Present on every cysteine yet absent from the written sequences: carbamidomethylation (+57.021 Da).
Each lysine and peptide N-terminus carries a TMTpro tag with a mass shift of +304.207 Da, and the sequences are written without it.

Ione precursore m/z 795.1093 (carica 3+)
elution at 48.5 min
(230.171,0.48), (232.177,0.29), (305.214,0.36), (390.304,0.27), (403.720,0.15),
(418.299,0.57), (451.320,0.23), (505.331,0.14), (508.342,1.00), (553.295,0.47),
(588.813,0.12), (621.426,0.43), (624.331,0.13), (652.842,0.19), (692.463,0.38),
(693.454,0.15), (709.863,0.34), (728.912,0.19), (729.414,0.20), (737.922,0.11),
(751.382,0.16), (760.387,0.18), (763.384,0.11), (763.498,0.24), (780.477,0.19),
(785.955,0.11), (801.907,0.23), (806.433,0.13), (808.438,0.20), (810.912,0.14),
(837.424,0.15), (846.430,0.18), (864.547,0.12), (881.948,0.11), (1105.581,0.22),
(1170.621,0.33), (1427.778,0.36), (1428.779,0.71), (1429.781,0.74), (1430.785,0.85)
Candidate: ERTDALDAAGNTTAAIGK
Reliability: 99%
Molecular formula: C88[13C]14H173N25[15N]4O35 | Theoretical neutral mass: 2382.3000 Da | Error: +2.5 ppm | Bond coverage: 12 of 17 | Measured neutral mass: 2382.306 Da | Order not fixed by the main ion series: E1-D4, A5-D7
Fragment matches: 305.21 -> cleaved tag; 403.72 -> b4++; 451.32 -> y1+; 508.34 -> y2+; 553.30 -> b7++; 588.81 -> b8++; 621.43 -> y3+; 624.33 -> b9++; 652.84 -> b10++; 692.46 -> y4+; 709.86 -> b11++; 751.38 -> b12-H2O++; 760.39 -> b12++; 763.50 -> y5+; 801.91 -> b13-H2O++; 806.43 -> b4+; 810.91 -> b13++; 837.42 -> b14-H2O++; 846.43 -> b14++; 864.55 -> y6+; 881.95 -> b15++; 1105.58 -> b7+

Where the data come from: Sample origin: Arabidopsis thaliana. Conditions of this sample: material: seedlings; medium: MS solid medium. Protease used: trypsin. Note that the data were acquired on Q Exactive HF with HCD fragmentation.